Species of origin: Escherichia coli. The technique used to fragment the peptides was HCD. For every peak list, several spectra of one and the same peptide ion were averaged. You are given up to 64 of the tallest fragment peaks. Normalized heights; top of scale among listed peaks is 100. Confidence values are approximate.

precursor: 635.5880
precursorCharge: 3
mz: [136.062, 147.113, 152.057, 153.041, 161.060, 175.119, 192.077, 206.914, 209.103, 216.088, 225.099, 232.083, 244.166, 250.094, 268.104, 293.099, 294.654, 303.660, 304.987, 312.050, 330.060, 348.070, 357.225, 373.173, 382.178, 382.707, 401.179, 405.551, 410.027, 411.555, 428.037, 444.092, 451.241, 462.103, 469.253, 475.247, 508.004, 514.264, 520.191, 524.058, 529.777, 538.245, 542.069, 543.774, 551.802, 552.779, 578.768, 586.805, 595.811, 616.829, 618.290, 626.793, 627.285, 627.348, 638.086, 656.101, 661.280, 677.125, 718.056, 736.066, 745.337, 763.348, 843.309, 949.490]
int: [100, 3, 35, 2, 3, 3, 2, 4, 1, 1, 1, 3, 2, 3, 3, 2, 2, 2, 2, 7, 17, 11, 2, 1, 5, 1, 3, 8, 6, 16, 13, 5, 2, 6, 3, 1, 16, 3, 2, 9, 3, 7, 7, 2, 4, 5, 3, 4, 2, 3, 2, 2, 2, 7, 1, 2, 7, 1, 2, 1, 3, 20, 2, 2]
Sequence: H(ph)SHEHHADDEPC(cam)VVR [low, 60%]
Annotation: b2^2 (153.041); y1 (175.119)